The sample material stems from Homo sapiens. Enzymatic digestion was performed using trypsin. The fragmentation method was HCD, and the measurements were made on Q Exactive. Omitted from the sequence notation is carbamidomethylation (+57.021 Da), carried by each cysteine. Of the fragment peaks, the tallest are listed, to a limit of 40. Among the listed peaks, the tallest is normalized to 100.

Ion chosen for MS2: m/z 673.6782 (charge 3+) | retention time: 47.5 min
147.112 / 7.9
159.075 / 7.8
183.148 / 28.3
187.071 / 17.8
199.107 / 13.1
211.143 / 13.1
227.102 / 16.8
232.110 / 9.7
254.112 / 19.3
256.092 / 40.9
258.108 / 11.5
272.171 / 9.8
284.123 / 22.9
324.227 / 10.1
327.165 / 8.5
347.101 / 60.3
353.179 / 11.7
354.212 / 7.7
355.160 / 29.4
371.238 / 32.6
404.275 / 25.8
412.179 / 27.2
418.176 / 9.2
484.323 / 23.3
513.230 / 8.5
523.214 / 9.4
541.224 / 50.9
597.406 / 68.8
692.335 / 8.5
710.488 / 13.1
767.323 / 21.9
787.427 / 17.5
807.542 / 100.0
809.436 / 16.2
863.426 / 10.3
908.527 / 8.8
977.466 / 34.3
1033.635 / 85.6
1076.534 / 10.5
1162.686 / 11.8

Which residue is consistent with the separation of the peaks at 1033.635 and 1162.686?
The spacing comes out at 129.051. That corresponds to glutamate (E), residue mass 129.043.

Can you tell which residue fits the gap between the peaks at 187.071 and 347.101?
The residue matching the gap of 160.030 is cysteine (C) with carbamidomethylation, residue mass 160.031.

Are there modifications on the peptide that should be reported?
Nope.

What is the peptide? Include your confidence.
GECVPGEQEPEPILIPRV, confident, 99%

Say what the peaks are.
159.075,a2+
183.148,int(PI-CO)
187.071,b2+
199.107,int(EP-CO)
211.143,int(PI)
227.102,int(EP)
258.108,int(EQ)
284.123,int(PGE)
324.227,int(PIL)
347.101,b3+
354.212,y3-NH3+
355.160,int(QEP)
371.238,y3+
404.275,y7++
412.179,int(PGEQ)
484.323,y4+
541.224,int(PGEQE)
597.406,y5+
710.488,y6+
787.427,y14++
807.542,y7+
1033.635,y9+
1162.686,y10+

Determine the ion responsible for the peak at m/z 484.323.
Ion y4+ is the peak at m/z 484.323: the last 4 residues (IPRV), charge 1+.

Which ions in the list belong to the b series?
b2 and b3.